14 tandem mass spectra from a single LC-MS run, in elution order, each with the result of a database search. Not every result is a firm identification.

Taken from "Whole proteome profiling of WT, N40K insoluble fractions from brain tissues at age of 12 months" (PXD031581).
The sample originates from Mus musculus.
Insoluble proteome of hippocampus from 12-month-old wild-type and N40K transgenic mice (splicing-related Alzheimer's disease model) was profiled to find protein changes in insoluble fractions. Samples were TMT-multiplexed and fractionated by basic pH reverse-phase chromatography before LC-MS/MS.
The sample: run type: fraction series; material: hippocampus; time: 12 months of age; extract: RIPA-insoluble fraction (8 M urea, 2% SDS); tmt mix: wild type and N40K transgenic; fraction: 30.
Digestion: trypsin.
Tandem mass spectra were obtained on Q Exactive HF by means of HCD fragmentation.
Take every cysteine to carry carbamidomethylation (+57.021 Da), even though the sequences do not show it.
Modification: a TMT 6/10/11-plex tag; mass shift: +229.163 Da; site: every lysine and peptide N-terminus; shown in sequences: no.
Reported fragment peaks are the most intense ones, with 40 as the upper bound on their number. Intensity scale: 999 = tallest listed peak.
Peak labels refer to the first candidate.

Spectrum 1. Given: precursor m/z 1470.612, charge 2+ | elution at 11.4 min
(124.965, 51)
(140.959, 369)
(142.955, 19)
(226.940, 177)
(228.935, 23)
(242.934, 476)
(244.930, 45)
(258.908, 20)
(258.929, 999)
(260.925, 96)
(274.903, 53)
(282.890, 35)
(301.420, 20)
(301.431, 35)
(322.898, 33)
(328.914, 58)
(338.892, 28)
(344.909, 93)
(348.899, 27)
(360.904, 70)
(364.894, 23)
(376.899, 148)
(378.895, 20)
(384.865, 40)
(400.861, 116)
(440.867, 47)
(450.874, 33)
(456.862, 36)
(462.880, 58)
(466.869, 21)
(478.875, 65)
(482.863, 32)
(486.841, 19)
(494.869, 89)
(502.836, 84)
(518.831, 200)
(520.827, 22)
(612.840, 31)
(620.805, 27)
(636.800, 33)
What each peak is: nothing assigned
Leading candidate: no peptide assigned
Neutral mass: 2939.209 Da

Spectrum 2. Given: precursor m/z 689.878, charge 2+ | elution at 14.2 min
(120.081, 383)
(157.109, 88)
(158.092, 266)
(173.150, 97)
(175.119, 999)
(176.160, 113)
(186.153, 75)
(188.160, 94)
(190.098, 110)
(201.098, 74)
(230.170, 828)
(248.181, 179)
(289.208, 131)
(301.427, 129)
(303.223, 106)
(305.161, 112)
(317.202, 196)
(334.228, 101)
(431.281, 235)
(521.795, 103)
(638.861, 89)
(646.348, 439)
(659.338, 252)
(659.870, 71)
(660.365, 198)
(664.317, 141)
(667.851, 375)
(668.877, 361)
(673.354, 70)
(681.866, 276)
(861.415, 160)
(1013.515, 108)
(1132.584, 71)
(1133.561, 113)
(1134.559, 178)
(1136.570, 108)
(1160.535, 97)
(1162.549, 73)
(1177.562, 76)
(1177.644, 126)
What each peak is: nothing assigned
Leading candidate: unassigned
Neutral mass: 1377.741 Da

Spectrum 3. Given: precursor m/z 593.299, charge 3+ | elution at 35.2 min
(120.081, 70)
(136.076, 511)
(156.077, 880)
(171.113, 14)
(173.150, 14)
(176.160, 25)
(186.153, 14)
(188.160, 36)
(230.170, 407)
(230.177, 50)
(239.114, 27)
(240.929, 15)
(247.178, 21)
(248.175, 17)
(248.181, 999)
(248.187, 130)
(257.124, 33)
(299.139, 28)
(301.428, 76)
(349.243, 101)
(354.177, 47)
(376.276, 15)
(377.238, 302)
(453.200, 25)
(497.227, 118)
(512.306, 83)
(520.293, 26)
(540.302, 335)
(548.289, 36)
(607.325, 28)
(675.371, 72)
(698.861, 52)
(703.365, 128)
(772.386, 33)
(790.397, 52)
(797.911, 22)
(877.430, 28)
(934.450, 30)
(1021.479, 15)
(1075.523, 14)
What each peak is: nothing assigned
Leading candidate: unidentified
Neutral mass: 1776.875 Da

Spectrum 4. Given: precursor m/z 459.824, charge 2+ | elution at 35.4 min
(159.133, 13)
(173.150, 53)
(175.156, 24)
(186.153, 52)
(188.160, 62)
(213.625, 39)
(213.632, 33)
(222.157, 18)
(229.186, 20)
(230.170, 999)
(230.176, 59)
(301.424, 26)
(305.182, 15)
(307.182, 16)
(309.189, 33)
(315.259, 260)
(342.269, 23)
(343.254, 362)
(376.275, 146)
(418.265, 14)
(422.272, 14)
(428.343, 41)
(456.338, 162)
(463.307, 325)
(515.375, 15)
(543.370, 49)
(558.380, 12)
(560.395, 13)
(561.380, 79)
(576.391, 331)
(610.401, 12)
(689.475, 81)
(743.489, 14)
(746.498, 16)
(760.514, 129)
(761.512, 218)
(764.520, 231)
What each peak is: nothing assigned
Leading candidate: none found
Neutral mass: 917.633 Da

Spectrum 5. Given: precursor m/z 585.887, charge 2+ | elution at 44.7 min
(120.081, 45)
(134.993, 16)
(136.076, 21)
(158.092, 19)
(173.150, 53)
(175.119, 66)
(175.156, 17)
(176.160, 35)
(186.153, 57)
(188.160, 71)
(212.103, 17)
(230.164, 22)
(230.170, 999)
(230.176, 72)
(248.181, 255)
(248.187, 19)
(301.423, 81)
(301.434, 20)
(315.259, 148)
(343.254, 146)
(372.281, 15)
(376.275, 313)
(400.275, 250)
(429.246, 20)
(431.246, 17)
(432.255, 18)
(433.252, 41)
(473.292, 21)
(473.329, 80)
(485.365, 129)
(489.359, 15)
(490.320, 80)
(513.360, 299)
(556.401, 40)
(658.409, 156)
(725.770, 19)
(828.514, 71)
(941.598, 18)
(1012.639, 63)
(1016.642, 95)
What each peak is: 376.275 y1 +K; 490.320 y2 +N; 658.409 y4 +AP; 828.514 y6 +GL; 343.254 b1 +L; 400.275 b2 +G; 513.360 b3 +L; 473.292 y2-NH3; 315.259 a1; 372.281 a2; 485.365 a3; 212.103 internal-PN; 230.170 cleaved tag
Leading candidate: LGLAPNK
Estimated probability: 70%
Neutral mass: 1169.759 Da

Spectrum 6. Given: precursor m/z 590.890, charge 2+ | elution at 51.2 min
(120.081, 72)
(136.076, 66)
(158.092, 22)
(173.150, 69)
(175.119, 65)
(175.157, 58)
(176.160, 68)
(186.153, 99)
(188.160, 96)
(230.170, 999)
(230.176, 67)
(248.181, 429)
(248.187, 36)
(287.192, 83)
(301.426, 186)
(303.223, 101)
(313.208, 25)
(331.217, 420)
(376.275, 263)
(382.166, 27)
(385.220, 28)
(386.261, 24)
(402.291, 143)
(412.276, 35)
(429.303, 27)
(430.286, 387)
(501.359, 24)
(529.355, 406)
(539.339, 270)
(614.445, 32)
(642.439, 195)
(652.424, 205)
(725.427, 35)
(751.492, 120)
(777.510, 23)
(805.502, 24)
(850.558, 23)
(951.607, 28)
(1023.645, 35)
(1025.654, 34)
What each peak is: 175.119 y1 +R; 751.492 y6; 331.217 b1 +T; 430.286 b2 +V; 850.558 b6; 158.092 y1-NH3; 313.208 y2-H2O; 412.276 b2-H2O; 303.223 a1; 402.291 a2; 230.170 cleaved tag
Leading candidate: TVPIPLRR
Estimated probability: 50%
Neutral mass: 1179.765 Da

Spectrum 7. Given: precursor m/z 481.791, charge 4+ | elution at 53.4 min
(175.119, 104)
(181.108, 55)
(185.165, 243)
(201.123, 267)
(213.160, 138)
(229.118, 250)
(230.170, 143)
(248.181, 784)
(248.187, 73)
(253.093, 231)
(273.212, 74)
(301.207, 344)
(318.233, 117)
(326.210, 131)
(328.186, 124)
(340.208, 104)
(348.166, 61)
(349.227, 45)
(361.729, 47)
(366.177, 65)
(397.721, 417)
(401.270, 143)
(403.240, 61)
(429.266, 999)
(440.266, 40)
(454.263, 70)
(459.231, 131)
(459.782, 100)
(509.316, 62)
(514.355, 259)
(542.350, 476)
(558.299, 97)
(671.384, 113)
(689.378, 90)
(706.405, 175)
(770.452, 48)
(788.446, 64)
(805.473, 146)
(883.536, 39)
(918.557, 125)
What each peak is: 918.557 b4; 459.782 b4++; 509.316 b5++ +V; 230.170 cleaved tag
Leading candidate: MAKEVEVRM(+15.99)K
Estimated probability: 90%
Elemental formula: C75[13C]12H153N18[15N]3O22S2 | Explained intensity: 6% | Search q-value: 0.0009 | Neutral mass: 1923.135 Da | Order not shown by the fragments: M1-E4, E6-K10

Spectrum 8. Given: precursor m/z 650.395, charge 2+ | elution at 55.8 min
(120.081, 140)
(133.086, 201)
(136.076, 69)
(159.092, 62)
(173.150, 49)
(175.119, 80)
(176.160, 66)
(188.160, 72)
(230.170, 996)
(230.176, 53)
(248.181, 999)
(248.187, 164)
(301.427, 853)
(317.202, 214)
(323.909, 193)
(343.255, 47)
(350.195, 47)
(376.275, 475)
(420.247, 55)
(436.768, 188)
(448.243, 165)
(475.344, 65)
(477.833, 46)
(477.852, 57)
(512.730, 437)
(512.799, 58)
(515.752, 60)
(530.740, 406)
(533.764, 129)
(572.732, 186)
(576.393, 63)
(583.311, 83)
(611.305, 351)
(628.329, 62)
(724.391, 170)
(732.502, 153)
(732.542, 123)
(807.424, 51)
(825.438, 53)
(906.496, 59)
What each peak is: 376.275 y1 +K; 475.344 y2 +V; 576.393 y3 +T; 317.202 b1 +S; 448.243 b2 +M; 611.305 b3 +Y; 724.391 b4 +L; 825.438 b5 +T; 807.424 b5-H2O; 906.496 b6-H2O; 420.247 a2; 583.311 a3; 136.076 Imm-Y; 230.170 cleaved tag
Leading candidate: SMYLTVK
Estimated probability: 95%
Elemental formula: C54[13C]8H104N10[15N]2O15S | Explained intensity: 37% | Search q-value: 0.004 | Neutral mass: 1298.775 Da | Order not shown by the fragments: none

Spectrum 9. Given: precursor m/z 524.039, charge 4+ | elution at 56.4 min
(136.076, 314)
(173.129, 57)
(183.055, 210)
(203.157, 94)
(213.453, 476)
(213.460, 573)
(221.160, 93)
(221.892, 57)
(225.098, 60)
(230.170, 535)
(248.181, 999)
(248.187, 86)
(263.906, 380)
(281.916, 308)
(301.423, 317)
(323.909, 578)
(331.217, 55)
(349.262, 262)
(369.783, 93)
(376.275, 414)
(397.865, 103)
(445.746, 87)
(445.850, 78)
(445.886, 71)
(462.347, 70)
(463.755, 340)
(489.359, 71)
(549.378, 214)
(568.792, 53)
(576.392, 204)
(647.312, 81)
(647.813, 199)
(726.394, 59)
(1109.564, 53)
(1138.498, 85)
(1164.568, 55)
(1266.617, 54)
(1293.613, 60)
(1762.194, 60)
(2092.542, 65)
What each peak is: nothing assigned
Leading candidate: not identified
Neutral mass: 2092.127 Da

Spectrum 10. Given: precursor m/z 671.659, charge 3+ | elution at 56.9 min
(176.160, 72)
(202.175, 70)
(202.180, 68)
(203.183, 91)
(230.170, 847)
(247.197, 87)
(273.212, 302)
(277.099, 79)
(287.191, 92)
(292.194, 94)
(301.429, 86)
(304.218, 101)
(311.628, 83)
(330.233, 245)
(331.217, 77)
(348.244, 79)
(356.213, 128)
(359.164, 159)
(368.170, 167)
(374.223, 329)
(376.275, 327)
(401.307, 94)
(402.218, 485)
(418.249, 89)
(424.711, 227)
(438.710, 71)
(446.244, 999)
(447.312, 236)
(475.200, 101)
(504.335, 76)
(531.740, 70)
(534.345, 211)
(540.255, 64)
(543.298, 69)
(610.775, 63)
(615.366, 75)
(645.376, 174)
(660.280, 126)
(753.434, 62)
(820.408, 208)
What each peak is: nothing assigned
Leading candidate: no reliable match
Neutral mass: 2011.955 Da

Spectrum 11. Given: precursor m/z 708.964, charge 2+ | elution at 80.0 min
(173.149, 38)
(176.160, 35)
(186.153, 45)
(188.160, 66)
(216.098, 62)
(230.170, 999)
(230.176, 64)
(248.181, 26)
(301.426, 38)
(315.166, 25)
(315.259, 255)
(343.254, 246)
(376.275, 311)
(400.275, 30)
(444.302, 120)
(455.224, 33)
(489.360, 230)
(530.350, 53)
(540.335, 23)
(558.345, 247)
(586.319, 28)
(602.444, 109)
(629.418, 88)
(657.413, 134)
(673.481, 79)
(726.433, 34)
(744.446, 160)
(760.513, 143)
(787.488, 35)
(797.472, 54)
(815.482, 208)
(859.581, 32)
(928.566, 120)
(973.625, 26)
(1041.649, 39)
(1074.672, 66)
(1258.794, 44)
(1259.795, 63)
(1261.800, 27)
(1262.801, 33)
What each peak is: 376.275 y1 +K; 489.360 y2 +I; 602.444 y3 +I; 673.481 y4 +A; 760.513 y5 +S; 859.581 y6 +V; 973.625 y7 +N; 1074.672 y8 +T; 343.254 b1 +I; 444.302 b2 +T; 558.345 b3 +N; 657.413 b4 +V; 744.446 b5 +S; 815.482 b6 +A; 928.566 b7 +I; 1041.649 b8 +I; 540.335 b3-H2O; 726.433 b5-H2O; 797.472 b6-H2O; 315.259 a1; 530.350 a3; 629.418 a4; 787.488 a6; 216.098 internal-TN; 315.166 internal-TNV; 230.170 cleaved tag
Leading candidate: ITNVSAIIK
Estimated probability: 90%
Elemental formula: C59[13C]8H119N13[15N]2O17 | Explained intensity: 87% | Neutral mass: 1415.913 Da | Order not shown by the fragments: none

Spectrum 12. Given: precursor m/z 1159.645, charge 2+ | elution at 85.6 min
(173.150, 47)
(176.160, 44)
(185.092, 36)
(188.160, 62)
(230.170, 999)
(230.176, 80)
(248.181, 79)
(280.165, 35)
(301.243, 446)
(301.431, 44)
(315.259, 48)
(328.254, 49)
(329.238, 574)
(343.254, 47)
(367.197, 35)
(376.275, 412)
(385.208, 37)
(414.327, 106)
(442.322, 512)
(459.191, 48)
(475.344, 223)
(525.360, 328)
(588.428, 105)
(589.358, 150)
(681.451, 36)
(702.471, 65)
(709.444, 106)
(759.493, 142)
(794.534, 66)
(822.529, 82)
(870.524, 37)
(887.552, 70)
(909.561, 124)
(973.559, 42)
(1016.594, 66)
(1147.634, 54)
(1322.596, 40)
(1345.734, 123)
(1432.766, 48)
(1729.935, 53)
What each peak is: 376.275 y1 +K; 475.344 y2 +V; 588.428 y3 +I; 702.471 y4 +N; 759.493 y5 +G; 887.552 y6 +Q; 1016.594 y7 +E; 1147.634 y8 +M; 1345.734 y10 +PT; 1432.766 y11 +S; 1729.935 y14 +PSL; 329.238 b1 +V; 442.322 b2 +L; 589.358 b3 +M(+15.99); 973.559 b7; 870.524 y6-NH3; 525.360 b3-CH4SO; 709.444 b5-CH4SO; 822.529 b6-CH4SO; 909.561 b7-CH4SO; 301.243 a1; 414.327 a2; 185.092 internal-PS; 385.208 internal-PSLS; 459.191 internal-PTME; 230.170 cleaved tag
Leading candidate: VLM(+15.99)PSLSPTMEQGNIVK
Estimated probability: 99%
Elemental formula: C96[13C]8H178N22[15N]2O30S2 | Explained intensity: 87% | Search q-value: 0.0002 | Neutral mass: 2317.275 Da | Order not shown by the fragments: P4-L6, P8-T9

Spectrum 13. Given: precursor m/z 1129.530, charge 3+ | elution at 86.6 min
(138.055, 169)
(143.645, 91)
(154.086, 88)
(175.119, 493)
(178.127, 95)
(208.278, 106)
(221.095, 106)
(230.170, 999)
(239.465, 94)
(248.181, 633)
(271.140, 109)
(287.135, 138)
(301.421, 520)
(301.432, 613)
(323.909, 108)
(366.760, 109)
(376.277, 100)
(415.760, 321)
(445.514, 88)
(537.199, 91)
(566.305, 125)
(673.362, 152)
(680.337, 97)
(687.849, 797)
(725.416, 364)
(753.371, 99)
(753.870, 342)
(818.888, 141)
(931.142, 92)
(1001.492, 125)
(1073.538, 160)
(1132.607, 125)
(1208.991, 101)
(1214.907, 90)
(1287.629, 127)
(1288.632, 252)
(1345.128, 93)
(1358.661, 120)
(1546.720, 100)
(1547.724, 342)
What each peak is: nothing assigned
Leading candidate: unassigned
Neutral mass: 3385.568 Da

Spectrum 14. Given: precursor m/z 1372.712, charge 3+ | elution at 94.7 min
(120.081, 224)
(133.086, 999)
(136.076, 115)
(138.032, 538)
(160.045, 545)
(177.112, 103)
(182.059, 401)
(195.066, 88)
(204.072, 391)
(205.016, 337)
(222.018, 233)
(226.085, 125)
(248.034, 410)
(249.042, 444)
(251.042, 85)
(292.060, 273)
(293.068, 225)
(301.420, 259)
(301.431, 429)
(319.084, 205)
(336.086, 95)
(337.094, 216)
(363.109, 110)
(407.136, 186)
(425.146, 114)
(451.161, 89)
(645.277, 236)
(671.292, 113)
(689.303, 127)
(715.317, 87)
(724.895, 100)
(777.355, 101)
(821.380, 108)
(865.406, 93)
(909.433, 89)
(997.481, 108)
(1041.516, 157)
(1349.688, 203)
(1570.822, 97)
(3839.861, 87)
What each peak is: nothing assigned
Leading candidate: not identified
Neutral mass: 4115.114 Da